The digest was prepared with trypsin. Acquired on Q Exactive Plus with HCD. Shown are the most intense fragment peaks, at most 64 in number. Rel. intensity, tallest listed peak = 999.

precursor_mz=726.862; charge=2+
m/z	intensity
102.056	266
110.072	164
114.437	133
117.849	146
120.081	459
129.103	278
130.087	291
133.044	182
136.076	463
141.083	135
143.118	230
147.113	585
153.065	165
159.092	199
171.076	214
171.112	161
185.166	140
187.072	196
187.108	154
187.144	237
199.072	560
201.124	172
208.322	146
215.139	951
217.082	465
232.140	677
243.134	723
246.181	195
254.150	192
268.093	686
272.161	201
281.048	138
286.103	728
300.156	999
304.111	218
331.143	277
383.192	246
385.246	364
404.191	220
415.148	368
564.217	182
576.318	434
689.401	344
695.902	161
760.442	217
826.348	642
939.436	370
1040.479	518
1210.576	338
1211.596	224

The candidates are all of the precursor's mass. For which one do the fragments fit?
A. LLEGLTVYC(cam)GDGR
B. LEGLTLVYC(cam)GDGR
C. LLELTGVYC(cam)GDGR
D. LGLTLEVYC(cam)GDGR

It is B, LEGLTLVYC(cam)GDGR. The matched b and y ions number 5 for A, 9 for B, 4 for C and 6 for D.

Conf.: near certain
Fragment matches: y2 232.14, y4 404.19, y5 564.22, y7 826.35, y8 939.44, y9 1040.48, y11 1210.58, b2 243.13, b3 300.16, a2 215.14, a3 272.16, int. GLTL 385.25, imm. E 102.06, imm. C(cam) 133.04, imm. Y 136.08, y11 M+1 1211.60